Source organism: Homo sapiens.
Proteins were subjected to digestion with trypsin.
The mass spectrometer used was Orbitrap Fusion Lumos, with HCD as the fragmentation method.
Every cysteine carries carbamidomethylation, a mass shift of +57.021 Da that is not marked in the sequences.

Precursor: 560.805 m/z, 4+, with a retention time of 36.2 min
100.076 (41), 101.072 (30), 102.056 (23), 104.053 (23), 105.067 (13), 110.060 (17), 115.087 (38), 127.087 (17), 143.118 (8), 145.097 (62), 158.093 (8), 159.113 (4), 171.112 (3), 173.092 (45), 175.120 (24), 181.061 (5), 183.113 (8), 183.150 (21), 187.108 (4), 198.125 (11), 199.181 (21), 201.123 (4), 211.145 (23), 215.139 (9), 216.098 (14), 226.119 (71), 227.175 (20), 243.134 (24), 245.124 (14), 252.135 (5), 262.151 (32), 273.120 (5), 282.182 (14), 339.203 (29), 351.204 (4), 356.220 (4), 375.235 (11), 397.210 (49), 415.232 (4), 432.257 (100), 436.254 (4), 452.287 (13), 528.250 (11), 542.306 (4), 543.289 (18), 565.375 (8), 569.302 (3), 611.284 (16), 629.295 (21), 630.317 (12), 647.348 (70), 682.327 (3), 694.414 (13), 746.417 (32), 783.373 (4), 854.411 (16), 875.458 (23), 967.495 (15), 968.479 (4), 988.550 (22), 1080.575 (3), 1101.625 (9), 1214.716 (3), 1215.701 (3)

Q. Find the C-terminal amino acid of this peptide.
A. That is arginine (R).

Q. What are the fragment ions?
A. 175.120 -> y1 +R, 262.151 -> y2 +S, 375.235 -> y3 +L, 432.257 -> y4 +G, 647.348 -> y6 +SQ, 746.417 -> y7 +V, 875.458 -> y8 +E, 988.550 -> y9 +L, 1101.625 -> y10 +L, 1214.716 -> y11 +L, 173.092 -> b2 +AT, 569.302 -> b6, 158.093 -> y1-NH3, 245.124 -> y2-NH3, 415.232 -> y4-NH3, 542.306 -> y5-H2O, 543.289 -> y5-NH3, 630.317 -> y6-NH3, 252.135 -> b3-H2O, 436.254 -> b5-H2O, 682.327 -> b7-H2O, 783.373 -> b8-H2O, 145.097 -> a2, 143.118 -> internal-GL-CO, 159.113 -> internal-VS-CO, 171.112 -> internal-GL, 183.113 -> internal-LS-H2O, 183.150 -> internal-PL-CO, 187.108 -> internal-VS, 198.125 -> internal-PQ-CO, 199.181 -> internal-LL-CO, 201.123 -> internal-LS, 211.145 -> internal-PL, 215.139 -> internal-LE-CO, 216.098 -> internal-SQ, 226.119 -> internal-PQ, 227.175 -> internal-LL, 243.134 -> internal-LE, 273.120 -> internal-SQG, 282.182 -> internal-PLA, 339.203 -> internal-PQL, 356.220 -> internal-LLE, 397.210 -> internal-PLAD, 452.287 -> internal-PQLL, 528.250 -> internal-PLADM, 565.375 -> internal-PQLLL, 629.295 -> internal-PLADMT, 694.414 -> internal-PQLLLE, 101.072 -> imm(Q), 102.056 -> imm(E), 104.053 -> imm(M)

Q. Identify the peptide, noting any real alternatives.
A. ATPLADMTPQLLLEVSQGLSR
Estimated confidence: high, 99%
Alternatives: none in contention